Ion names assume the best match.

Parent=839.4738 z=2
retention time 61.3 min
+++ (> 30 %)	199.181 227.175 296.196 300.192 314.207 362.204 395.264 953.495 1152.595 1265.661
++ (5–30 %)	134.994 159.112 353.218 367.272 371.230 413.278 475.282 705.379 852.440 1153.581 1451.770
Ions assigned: 362.204 y3, 475.282 y4, 705.379 y6, 852.440 y7, 953.495 y8, 1152.595 y10, 1265.661 y11, 1451.770 y13, 227.175 b2, 314.207 b3, 413.278 b4, 296.196 b3-H2O, 395.264 b4-H2O, 199.181 a2, 300.192 LSV internal, 371.230 SVLA internal
Candidates, best first: {"LLSVLAQTFTELSQK": 0.99}
Modified residues: none; Molecular formula: C76H128N18O24; Precursor error: -1.1 ppm; Share of listed intensity explained: 88%; Cleavages seen: 9 of 14; Precursor neutral mass: 1676.933 Da

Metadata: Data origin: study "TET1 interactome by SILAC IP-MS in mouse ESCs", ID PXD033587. organism=Mus musculus. The study asks whether TET1 has catalytic activity-independent functions at bivalent genes in mouse embryonic stem cells by mapping its protein interactome. FLAG-tagged TET1 immunoprecipitates were compared with empty-vector immunoprecipitates by SILAC, in two label-swapped biological replicates. The sample: material: embryonic stem cells; silac mix: Tet1 FLAG IP (light) vs empty vector IP (heavy). The digesting enzyme was trypsin. Instrument: LTQ Orbitrap Velos (fragmentation by HCD).